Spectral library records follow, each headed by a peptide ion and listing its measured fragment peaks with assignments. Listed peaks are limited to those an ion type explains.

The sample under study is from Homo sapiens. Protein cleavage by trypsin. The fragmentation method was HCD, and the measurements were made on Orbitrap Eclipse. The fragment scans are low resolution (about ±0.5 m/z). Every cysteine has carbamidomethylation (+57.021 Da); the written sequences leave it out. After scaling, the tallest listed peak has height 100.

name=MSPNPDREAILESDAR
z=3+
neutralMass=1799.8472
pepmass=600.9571
999.50 , 13 (b9 iso1)
998.34 , 24 (b9)
835.34 , 21 (y15++)
791.82 , 25 (y14++)
778.59 , 100 (b14++)
743.78 , 37 (y13++)
691.31 , 18 (y6 iso1)
690.32 , 79 (y6)
686.46 , 86 (y12++)
577.21 , 21 (y5)
345.94 , 11 (y6++)
246.21 , 41 (y2)
191.14 , 15 (a2)
174.99 , 11 (y1)
ID confidence: confident

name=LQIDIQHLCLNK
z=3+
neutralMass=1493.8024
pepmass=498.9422
785.43 , 38 (y6 iso1)
784.40 , 72 (y6)
691.50 , 24 (y11++)
647.25 , 24 (y5)
627.37 , 88 (y10++)
570.94 , 43 (y9++)
534.38 , 48 (y4)
481.19 , 32 (b8++)
261.10 , 41 (y2)
244.05 , 26 (y2-NH3)
242.12 , 100 (b2)
147.14 , 23 (y1)
131.20 , 82 (y2++)
129.06 , 82 (y1-H2O)
110.12 , 21 (immonium H)
ID confidence: confident

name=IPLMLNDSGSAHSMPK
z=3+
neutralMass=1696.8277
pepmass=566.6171
1130.58 , 38 (y11)
902.47 , 29 (y9 iso1)
901.50 , 70 (y9)
814.38 , 46 (y8)
792.94 , 43 (y15++)
776.34 , 42 (b15++)
744.56 , 48 (y14++)
687.96 , 76 (y13++)
622.43 , 41 (y12++)
599.30 , 41 (y5)
471.15 , 32 (b9++)
462.24 , 35 (y4)
453.14 , 29 (y13-H2O+++)
244.16 , 73 (y2)
211.13 , 61 (b2)
183.12 , 100 (a2)
147.00 , 52 (y1)
129.12 , 85 (y1-H2O)
110.07 , 35 (immonium H)
ID confidence: confident

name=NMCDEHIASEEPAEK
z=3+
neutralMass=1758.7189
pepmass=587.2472
973.50 , 22 (y9)
860.38 , 82 (y8)
823.65 , 17 (y14++)
789.32 , 26 (y7)
757.67 , 45 (y13++)
581.27 , 26 (precursor-H2O+++)
573.22 , 24 (y5)
444.32 , 86 (y4)
414.22 , 32 (y11+++)
347.20 , 19 (y3)
218.13 , 100 (a2)
147.11 , 45 (y1)
129.15 , 35 (y1-H2O)
ID confidence: confident